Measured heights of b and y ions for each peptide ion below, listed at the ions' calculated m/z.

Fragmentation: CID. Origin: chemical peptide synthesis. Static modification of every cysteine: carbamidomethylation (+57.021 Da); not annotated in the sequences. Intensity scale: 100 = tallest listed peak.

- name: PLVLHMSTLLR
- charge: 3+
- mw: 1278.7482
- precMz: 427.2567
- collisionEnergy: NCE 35
175.119  3 = y1; 201.147  1 = y3++; 211.144  17 = b2; 280.681  34 = b5++; 288.203  3 = y2; 295.187  1 = y5++; 310.213  9 = b3; 346.202  12 = b6++;
360.707  7 = y6++; 389.718  10 = b7++; 401.287  7 = y3; 423.297  1 = b4; 440.241  1 = b8++; 485.779  18 = y8++; 502.335  17 = y4; 535.313  100 = y9++;
553.326  3 = b10++; 560.355  27 = b5; 589.367  46 = y5; 591.855  35 = y10++; 691.396  1 = b6; 720.407  23 = y6; 778.428  1 = b7; 857.466  3 = y7;
879.476  1 = b8; 970.550  1 = y8; 992.560  1 = b9
//

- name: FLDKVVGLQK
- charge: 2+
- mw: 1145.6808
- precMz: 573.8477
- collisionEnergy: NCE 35
261.160  21 = b2; 275.171  10 = y2; 302.179  1 = b5++; 322.211  1 = y6++; 376.187  30 = b3; 380.224  1 = b7++; 386.258  14 = y7++; 388.255  7 = y3;
436.766  2 = b8++; 443.771  71 = y8++; 445.277  78 = y4; 500.314  35 = y9++; 504.282  21 = b4; 544.345  100 = y5; 603.350  45 = b5; 643.414  90 = y6;
702.419  44 = b6; 759.440  9 = b7; 771.509  45 = y7; 872.524  30 = b8; 886.536  100 = y8; 999.620  6 = y9; 1000.583  29 = b9
//

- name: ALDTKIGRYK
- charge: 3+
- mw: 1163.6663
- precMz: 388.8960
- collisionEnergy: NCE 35
147.113  1 = y1; 155.592  1 = y2++; 185.128  6 = b2; 233.642  1 = y3++; 262.153  1 = y4++; 265.153  1 = b5++; 300.155  1 = b3; 310.176  1 = y2;
318.695  1 = y5++; 382.742  2 = y6++; 401.203  1 = b4; 428.256  1 = b8++; 433.266  13 = y7++; 466.277  1 = y3; 490.780  100 = y8++; 509.788  1 = b9++;
523.299  1 = y4; 529.298  1 = b5; 547.322  9 = y9++; 636.383  1 = y5; 642.382  1 = b6; 764.478  1 = y6
//

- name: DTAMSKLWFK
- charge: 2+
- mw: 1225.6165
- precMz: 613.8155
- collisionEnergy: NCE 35
217.082  4 = b2; 288.119  13 = b3; 294.181  15 = y2; 361.223  1 = y5++; 374.189  1 = b7++; 404.739  2 = y6++; 419.159  3 = b4; 467.229  1 = b8++;
470.260  17 = y7++; 480.261  21 = y3; 505.778  82 = y8++; 506.192  82 = b5; 540.763  1 = b9++; 556.302  100 = y9++; 593.345  21 = y4; 634.286  2 = b6;
721.440  16 = y5; 747.371  13 = b7; 808.472  70 = y6; 933.450  20 = b8; 939.512  38 = y7; 1010.549  23 = y8; 1080.518  17 = b9
//

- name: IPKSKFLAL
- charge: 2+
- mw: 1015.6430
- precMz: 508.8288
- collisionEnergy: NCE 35
203.139  3 = y2; 211.144  3 = b2; 277.687  1 = b5++; 296.197  1 = y5++; 316.223  1 = y3; 339.239  2 = b3; 351.221  1 = b6++; 403.760  28 = y7++;
407.763  3 = b7++; 426.271  1 = b4; 443.281  30 = b8++; 452.287  100 = y8++; 463.292  2 = y4; 554.366  1 = b5; 591.386  1 = y5; 678.419  11 = y6;
701.434  2 = b6; 806.513  10 = y7; 814.519  5 = b7; 885.556  3 = b8; 903.566  6 = y8
//

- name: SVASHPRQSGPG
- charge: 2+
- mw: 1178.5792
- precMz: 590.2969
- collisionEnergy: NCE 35
173.092  2 = y2; 187.108  3 = b2; 230.114  2 = y3; 258.145  2 = b3; 301.156  1 = y6++; 317.146  1 = y4; 345.177  1 = b4; 368.198  1 = b7++;
418.212  19 = y8++; 432.228  1 = b8++; 445.204  2 = y5; 461.728  18 = y9++; 475.744  4 = b9++; 482.236  26 = b5; 497.247  40 = y10++; 504.254  10 = b10++;
546.781  3 = y11++; 552.781  10 = b11++; 579.289  1 = b6; 601.305  4 = y6; 698.358  100 = y7; 735.390  3 = b7; 835.417  12 = y8; 863.448  3 = b8;
922.449  7 = y9; 950.480  2 = b9; 993.486  9 = y10; 1007.502  7 = b10
//